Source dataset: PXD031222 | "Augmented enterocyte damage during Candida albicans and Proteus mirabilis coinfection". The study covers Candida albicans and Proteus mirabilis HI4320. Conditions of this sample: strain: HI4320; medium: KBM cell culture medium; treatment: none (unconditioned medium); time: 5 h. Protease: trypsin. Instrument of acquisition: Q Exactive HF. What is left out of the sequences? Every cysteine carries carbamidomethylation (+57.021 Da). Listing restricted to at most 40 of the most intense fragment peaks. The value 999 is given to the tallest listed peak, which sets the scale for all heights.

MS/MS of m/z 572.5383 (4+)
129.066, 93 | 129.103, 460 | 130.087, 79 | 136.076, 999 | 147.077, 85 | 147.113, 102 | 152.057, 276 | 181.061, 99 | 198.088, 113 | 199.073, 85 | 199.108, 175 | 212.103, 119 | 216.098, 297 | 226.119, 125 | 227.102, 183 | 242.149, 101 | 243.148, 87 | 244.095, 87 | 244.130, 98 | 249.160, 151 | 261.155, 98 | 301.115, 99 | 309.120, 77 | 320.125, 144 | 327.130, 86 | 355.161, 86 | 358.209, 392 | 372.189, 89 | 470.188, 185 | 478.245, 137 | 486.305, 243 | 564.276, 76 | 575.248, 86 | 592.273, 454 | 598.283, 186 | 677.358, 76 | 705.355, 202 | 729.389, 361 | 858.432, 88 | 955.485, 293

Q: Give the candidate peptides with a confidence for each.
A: KNEGYLQSQLGNPEGADKPNK (confident, 99%)

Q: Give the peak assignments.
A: 147.113: y1 | 261.155: y2 | 358.209: y3 | 486.305: y4 | 729.389: y7 | 858.432: y8 | 955.485: y9 | 478.245: y9(2+) | 243.148: b2 | 372.189: b3 | 592.273: b5 | 705.355: b6 | 129.103: y1-H2O | 130.087: y1-NH3 | 244.130: y2-NH3 | 226.119: b2-NH3 | 355.161: b3-NH3 | 575.248: b5-NH3 | 564.276: a5 | 677.358: a6 | 129.066: internal GA | 198.088: internal QS-H2O | 199.108: internal PE-CO | 212.103: internal NP | 216.098: internal QS | 227.102: internal PE | 242.149: internal LQ | 244.095: internal NE | 301.115: internal NEG | 470.188: internal PEGAD | 598.283: internal PEGADK | 136.076: Y immonium

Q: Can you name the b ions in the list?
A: b2, b3, b5 and b6.

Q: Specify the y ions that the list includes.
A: y1, y2, y3, y4, y7, y8 and y9.